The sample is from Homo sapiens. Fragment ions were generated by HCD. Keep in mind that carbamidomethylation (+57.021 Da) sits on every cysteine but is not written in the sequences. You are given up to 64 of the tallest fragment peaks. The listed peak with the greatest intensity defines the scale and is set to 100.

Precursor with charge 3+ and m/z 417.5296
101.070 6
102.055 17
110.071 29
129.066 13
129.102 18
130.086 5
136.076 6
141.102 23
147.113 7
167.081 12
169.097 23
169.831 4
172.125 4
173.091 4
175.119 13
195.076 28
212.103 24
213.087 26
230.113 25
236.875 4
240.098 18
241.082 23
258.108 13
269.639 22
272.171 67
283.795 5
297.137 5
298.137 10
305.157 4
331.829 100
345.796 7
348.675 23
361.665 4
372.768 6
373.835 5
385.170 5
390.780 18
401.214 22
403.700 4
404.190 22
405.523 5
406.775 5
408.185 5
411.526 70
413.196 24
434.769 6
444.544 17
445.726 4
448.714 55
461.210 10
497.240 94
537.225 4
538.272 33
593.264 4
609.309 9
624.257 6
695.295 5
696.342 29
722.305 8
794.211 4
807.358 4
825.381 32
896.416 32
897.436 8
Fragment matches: 175.119 -> y_1 | 272.171 -> y_2 | 401.214 -> y_3 | 538.272 -> y_4 | 269.639 -> y_4++ | 609.309 -> y_5 | 305.157 -> y_5++ | 696.342 -> y_6 | 348.675 -> y_6++ | 825.381 -> y_7 | 413.196 -> y_7++ | 896.416 -> y_8 | 448.714 -> y_8++ | 497.240 -> y_9++ | 331.829 -> y_9+++ | 258.108 -> b_2 | 404.190 -> y_7-H2O++ | 240.098 -> b_2-H2O | 241.082 -> b_2-NH3 | 408.185 -> b_4-H2O | 537.225 -> b_5-H2O | 624.257 -> b_6-H2O | 695.295 -> b_7-H2O | 101.070 -> a_1 | 230.113 -> a_2 | 411.526 -> p-H2O+++ | 141.102 -> int PA-CO | 169.097 -> int PA | 298.137 -> int EPA | 385.170 -> int PAES | 593.264 -> int PAESAH | 102.055 -> E immonium | 110.071 -> H immonium
Likeliest peptide: QEPAESAHEPR [0.99]
Modifications: none
Calculated monoisotopic mass: 1249.5687 Da
Mass error: -1.4 ppm
Bond coverage: 9 of 10
Species: Homo sapiens
Residues whose order the peaks leave open: Q1-E2